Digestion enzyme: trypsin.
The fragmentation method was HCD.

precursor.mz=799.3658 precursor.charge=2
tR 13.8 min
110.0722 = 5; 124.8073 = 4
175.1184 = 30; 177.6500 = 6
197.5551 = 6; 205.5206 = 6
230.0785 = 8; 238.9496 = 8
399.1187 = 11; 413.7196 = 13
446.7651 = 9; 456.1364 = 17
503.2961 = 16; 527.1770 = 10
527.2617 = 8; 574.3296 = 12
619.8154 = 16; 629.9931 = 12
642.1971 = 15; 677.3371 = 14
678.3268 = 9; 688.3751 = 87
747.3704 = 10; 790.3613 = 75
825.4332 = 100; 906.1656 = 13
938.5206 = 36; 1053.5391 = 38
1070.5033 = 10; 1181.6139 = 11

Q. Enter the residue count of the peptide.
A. Its length is 15 residues.

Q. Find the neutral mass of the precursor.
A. 1596.717 Da [(m/z − 1.00728) × 2].

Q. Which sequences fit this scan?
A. EDDGGADLHNATNLR
Probability correct: 0.99

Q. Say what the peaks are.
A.
y_1	175.1184
y_4	503.2961
y_5	574.3296
y_6	688.3751
y_7	825.4332
y_8	938.5206
y_9	1053.5391
y_11	1181.6139
y_12^2	619.8154
y_13^2	677.3371
b_4-H2O	399.1187
b_5-H2O	456.1364
b_6-H2O	527.1770
b_7-H2O	642.1971
p-H2O^2	790.3613
int(DGG)	230.0785
imm. H	110.0722

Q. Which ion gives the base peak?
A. At m/z 825.4332 the ion is y_7, which denotes the last 7 residues (HNATNLR), charge 1+.